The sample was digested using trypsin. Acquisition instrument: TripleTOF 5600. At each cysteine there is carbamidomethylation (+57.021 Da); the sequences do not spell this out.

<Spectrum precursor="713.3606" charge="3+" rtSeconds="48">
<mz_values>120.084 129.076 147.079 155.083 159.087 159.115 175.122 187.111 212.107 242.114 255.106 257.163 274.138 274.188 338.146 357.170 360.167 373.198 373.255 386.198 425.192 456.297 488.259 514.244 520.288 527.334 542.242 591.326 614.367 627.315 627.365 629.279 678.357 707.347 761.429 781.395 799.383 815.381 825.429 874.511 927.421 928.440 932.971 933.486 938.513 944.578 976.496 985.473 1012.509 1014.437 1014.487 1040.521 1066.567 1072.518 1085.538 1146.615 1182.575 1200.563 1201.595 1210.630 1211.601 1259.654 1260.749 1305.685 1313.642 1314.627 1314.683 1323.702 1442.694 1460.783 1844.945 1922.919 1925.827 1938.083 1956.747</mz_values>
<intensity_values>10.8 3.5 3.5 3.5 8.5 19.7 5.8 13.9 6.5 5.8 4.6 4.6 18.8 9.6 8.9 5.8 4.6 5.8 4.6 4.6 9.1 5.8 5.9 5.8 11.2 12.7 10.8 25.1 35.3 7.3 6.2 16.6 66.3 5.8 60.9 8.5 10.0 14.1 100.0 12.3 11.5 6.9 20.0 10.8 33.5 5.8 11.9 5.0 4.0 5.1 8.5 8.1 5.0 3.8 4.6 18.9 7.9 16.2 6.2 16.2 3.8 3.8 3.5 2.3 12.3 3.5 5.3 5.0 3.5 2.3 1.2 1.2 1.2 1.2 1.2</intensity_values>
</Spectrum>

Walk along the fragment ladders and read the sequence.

The 3+ precursor ion, m/z 713.3606, has neutral mass 2137.060 Da.

y series | from C-terminus | start H2O + H+ (19.018):
y1 175.122: +156.104 = R
y2 274.188: +99.066 = V
y3 373.255: +99.067 = V
y4 520.288: +147.033 = M(+15.99)
y5 591.326: +71.038 = A
y6 678.357: +87.031 = S
y7 825.429: +147.072 = F
y8 938.513: +113.084 = L/I
y9 1066.567: +128.054 = Q
y11 1210.630: +144.063 = a mass that would fit G + S
y12 1323.702: +113.072 = L/I
What is left from the last y ion to MH+: 814.37 = a gap of unknown composition

Reading from the N-terminal end, the b series starts at a proton (1.007):
b2 187.111: +186.104 = a mass that would fit S + V
b3 274.138: +87.027 = S
b 629.279: +355.141 = a gap of unknown composition
b 928.440: +299.161 = a mass that would fit L/I + W
b 985.473: +57.033 = G
b 1072.518: +87.045 = S
b 1200.563: +128.045 = Q
b 1313.642: +113.079 = L/I

Between the cleavages of b 629.279 and y 1323.702, by the precursor mass: 186.09 = W

From these steps alone: [186.104 Da]S[355.141 Da]WLGSQLFSAM[Oxidation]VVR. L = Leu or Ile.

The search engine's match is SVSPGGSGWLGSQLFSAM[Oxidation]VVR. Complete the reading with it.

- SV: calculated 186.100, observed 186.104
- PGGSG: calculated 355.149, observed 355.141
The peptide's calculated mass is 2137.063 Da.

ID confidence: 99%
Ions assigned: 175.122 -> y1; 274.188 -> y2; 373.255 -> y3; 520.288 -> y4; 591.326 -> y5; 678.357 -> y6; 825.429 -> y7; 938.513 -> y8; 1066.567 -> y9; 1210.630 -> y11; 1323.702 -> y12; 932.971 -> y18 2+; 976.496 -> y19 2+; 187.111 -> b2; 274.138 -> b3; 629.279 -> b8; 815.381 -> b9; 928.440 -> b10; 985.473 -> b11; 1072.518 -> b12; 1200.563 -> b13; 1313.642 -> b14; 257.163 -> y2-NH3; 761.429 -> y7-CH4SO; 874.511 -> y8-CH4SO; 1305.685 -> y12-H2O; 1182.575 -> b13-H2O; 1442.694 -> b15-H2O; 159.115 -> a2; 707.347 -> p-H2O 3+; 155.083 -> internal-PG; 242.114 -> internal-SPG